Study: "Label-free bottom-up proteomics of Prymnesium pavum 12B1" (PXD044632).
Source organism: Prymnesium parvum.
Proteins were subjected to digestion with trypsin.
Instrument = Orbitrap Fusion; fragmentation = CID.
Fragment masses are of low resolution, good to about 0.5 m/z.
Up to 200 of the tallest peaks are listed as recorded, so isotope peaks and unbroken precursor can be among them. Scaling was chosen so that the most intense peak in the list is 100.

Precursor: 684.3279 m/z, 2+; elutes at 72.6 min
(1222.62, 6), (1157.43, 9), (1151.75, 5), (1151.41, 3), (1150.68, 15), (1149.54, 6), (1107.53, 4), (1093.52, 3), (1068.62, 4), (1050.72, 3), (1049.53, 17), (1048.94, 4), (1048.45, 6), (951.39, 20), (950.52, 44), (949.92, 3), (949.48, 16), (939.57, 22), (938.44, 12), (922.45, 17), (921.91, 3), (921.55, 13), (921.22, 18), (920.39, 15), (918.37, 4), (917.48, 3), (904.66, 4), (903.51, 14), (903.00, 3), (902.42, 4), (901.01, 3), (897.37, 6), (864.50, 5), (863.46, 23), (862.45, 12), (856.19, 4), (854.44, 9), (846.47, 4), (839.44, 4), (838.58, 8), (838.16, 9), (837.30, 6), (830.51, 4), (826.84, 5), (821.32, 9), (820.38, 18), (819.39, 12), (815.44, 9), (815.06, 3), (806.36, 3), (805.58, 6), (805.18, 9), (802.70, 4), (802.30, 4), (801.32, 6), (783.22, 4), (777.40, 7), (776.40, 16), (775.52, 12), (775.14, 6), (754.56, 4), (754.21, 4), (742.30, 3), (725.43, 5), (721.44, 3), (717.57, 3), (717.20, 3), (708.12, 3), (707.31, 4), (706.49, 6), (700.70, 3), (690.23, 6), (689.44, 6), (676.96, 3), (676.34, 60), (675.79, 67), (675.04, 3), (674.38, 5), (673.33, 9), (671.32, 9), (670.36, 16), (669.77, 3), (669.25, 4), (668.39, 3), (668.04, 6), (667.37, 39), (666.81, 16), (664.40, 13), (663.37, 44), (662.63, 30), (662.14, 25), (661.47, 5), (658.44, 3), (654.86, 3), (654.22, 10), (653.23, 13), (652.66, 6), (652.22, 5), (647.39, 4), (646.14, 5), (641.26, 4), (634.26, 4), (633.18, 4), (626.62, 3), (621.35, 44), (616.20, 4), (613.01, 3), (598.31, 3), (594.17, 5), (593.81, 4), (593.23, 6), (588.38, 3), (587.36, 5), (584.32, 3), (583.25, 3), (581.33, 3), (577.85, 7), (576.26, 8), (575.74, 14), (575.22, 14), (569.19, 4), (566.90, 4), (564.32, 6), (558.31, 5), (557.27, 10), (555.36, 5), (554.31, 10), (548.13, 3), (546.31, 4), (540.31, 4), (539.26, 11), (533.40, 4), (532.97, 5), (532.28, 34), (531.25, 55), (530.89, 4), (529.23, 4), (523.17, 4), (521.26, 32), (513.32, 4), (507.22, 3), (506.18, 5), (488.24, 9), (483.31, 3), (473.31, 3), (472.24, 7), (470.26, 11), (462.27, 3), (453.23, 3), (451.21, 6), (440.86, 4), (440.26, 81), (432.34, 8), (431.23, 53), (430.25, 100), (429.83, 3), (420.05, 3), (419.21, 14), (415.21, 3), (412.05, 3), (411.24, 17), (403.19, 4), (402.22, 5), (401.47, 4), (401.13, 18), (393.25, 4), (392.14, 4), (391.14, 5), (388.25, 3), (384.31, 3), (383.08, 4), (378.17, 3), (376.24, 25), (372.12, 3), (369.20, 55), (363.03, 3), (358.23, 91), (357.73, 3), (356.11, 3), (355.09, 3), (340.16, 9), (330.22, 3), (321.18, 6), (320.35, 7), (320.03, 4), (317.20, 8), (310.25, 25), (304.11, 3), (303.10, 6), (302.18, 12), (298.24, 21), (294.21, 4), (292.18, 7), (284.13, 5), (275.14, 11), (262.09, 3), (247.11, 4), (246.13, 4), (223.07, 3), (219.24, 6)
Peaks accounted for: y2 +DK (262.09), y4 +PA (430.25), y5 +T (531.25), y6 +M (662.14), y7 +I (775.52), y8 +S (862.45), y9 +S (949.48), y11 +TV (1149.54), b3 +SMT (320.03), b4 +V (419.21), b5 +S (506.18), b6 +S (593.23), b8 +IM (837.30), b9 +T (938.44), b3-H2O (302.18), b4-H2O (401.13), b5-H2O (488.24), b8-H2O (819.39), b9-H2O (920.39), b6-H2O or y11²⁺ (575.22), p-H2O²⁺ (675.79), b4 iso1 (420.05)
Match: SMTVSSIMTPADK
Estimated confidence: 99%
Close rivals: nothing close
PTMs: none
Molecular formula: C56H98N14O21S2
Precursor mass error: -4.4 ppm
Matched intensity: 20%
Cleavages seen: 9 of 12
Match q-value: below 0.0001
From protein: CBS domain-containing protein (AB1Y20_004148, A0AB34J731)
Order not fixed by the main ion series: S1-M2, P10-A11, D12-K13